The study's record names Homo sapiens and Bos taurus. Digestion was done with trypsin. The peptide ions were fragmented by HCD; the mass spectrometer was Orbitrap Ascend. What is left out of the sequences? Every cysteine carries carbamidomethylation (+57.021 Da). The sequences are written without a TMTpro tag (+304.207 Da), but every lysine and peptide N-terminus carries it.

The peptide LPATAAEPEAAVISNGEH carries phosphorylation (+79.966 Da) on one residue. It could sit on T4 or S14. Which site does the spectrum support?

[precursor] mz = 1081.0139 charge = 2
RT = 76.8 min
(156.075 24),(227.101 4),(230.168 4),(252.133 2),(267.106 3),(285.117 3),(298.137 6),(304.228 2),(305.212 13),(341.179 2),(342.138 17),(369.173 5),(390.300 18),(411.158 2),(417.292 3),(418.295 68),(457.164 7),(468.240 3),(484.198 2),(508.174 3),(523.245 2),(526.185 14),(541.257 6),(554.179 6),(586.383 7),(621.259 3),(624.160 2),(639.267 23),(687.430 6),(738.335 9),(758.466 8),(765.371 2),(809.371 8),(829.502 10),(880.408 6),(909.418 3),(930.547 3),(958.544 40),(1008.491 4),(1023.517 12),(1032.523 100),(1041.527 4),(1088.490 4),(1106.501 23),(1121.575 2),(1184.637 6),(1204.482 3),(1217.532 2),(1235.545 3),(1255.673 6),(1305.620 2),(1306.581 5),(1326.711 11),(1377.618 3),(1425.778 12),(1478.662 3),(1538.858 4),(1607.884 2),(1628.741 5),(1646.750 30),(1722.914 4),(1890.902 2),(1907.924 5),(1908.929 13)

S14 fits b7 at 958.544, b11 at 1326.711 and b12 at 1425.778; the alternative, T4, fails to. Modification site S14, peptide LPATAAEPEAAVIS[+79.9663]NGEH.

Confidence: near certain
Fragment ions: 156.08 is y1 | 227.10 is int(EP) | 267.11 is y2-H2O | 285.12 is y2 | 298.14 is int(AEP) | 305.21 is tag ion | 341.18 is int(PATA) | 342.14 is y3 | 369.17 is int(AAEP) | 390.30 is a1 | 418.30 is b1 | 468.24 is int(PEAAV) | 541.26 is int(PATAAE) | 586.38 is b3 | 687.43 is b4 | 758.47 is b5 | 829.50 is b6 | 930.55 is a7 | 958.54 is b7 | 1184.64 is b9 | 1255.67 is b10 | 1326.71 is b11 | 1425.78 is b12 | 1538.86 is b13 | 1607.88 is b14-H3PO4